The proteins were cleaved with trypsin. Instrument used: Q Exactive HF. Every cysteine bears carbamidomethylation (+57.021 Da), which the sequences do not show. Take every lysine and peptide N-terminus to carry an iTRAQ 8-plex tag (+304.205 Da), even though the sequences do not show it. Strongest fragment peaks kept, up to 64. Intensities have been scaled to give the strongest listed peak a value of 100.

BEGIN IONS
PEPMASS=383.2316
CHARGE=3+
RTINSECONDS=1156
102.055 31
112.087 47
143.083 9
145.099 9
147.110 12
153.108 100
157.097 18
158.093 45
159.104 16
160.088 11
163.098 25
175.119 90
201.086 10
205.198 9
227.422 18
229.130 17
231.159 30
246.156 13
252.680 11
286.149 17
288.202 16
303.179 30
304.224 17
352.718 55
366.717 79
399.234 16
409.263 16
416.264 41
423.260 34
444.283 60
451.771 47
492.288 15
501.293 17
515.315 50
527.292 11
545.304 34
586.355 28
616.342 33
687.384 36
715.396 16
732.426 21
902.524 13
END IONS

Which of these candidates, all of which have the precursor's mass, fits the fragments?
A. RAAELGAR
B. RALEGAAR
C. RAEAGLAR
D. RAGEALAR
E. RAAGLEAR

A, that is, RAAELGAR. Count of matched b and y ions: 13 for A, 7 for B, 10 for C, 7 for D and 8 for E.

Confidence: secure, 99%
Annotated peaks: 102.055: imm(E); 112.087: imm(R-17); 143.083: int AA; 158.093: y1-17; 175.119: y1; 201.086: int AE; 229.130: y2-17; 231.159: b1^2; 246.156: y2; 286.149: y3-17; 303.179: y3; 366.717: b4^2; 399.234: y4-17; 416.264: y4; 423.260: b5^2; 451.771: b6^2; 515.315: b2-17; 527.292: y5-18; 545.304: y5; 586.355: b3-17; 616.342: y6; 687.384: y7; 715.396: b4-17; 732.426: b4; 902.524: b6